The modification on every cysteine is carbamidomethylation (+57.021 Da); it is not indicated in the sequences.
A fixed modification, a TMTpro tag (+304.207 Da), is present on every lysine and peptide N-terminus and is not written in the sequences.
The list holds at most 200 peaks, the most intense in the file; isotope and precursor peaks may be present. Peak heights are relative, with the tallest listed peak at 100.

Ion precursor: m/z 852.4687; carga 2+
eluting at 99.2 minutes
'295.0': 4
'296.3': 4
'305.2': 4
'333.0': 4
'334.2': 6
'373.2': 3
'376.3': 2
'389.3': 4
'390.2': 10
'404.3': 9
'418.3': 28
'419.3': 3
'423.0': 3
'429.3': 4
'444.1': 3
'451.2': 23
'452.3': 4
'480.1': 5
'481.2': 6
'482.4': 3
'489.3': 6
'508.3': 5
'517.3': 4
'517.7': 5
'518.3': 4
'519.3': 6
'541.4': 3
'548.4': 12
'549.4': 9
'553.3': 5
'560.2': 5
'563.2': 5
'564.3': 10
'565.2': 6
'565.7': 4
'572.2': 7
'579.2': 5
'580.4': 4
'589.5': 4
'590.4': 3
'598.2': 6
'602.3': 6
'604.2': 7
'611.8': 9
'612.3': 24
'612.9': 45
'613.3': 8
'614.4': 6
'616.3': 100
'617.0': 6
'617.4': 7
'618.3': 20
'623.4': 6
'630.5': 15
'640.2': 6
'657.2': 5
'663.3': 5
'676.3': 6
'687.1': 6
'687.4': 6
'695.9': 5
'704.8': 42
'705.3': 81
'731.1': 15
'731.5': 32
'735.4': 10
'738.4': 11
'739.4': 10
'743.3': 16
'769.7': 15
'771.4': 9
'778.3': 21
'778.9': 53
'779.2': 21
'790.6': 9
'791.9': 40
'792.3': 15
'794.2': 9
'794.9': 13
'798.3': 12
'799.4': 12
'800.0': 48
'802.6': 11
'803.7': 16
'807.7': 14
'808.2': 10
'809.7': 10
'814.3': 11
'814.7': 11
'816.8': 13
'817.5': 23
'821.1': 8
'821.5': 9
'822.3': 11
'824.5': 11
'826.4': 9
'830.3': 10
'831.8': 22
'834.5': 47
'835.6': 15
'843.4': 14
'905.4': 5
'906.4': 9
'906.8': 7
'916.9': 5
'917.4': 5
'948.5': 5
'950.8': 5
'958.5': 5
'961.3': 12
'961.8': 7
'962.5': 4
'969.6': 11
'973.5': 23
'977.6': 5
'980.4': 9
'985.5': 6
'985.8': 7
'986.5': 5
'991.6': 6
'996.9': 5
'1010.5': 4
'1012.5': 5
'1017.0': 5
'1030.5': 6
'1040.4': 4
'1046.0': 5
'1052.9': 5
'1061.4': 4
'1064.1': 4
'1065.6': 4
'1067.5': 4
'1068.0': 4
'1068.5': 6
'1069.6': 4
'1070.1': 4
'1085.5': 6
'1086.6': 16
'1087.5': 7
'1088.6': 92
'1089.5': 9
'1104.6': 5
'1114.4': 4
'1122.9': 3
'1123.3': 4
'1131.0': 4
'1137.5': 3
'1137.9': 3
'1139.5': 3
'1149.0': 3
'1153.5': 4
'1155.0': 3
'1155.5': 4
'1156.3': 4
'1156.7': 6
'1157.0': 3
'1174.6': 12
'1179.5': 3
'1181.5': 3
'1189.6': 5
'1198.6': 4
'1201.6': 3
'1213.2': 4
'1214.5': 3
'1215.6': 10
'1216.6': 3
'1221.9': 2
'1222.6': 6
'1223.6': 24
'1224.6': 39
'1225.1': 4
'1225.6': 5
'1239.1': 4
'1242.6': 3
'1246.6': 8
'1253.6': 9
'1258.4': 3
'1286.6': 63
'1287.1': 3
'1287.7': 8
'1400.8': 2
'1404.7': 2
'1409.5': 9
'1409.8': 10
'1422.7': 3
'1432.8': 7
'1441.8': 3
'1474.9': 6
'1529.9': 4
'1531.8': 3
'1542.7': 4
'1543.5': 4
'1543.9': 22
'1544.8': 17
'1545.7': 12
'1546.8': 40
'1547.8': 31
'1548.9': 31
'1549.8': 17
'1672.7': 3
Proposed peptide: IAELLEDTGWPR
Certainty: 0.99
Calculated monoisotopic mass: 1702.9215 Da | Error: +0.8 ppm | Explained intensity: 22% | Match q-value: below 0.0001 | Protein match: Uncharacterized protein (KY5_4970, A0A291QEJ6) | Location: 506-517 | Species: Streptomyces formicae | Order taken from the database: L5-D7
Ions assigned: 616.3: y(5), 973.5: y(8) +LED, 1086.6: y(9) +L, 1215.6: y(10) +E, 1286.6: y(11) +A, 418.3: b(1) +I, 489.3: b(2) +A, 618.3: b(3) +E, 731.5: b(4) +L, 1088.6: b(7) +LED, 1189.6: b(8) +T, 1246.6: b(9) +G, 1432.8: b(10) +W, 1529.9: b(11) +P, 1068.5: y(9)-18, 1198.6: y(10)-17, 826.4: b(5)-18, 843.4: precursor-18^2+, 419.3: b(1) isotope, 1069.6: y(9)-18 isotope, 1087.5: y(9) isotope, 1089.5: b(7) isotope, 1216.6: y(10) isotope

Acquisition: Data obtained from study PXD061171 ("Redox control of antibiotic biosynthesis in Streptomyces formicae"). The material is from Streptomyces formicae. The sample: material: whole-cell biomass; medium: SFM agar; time: 5 days growth. Proteolytic enzyme: trypsin. Instrument: Orbitrap Eclipse, CID. Expect fragment mass errors of up to 0.5 m/z.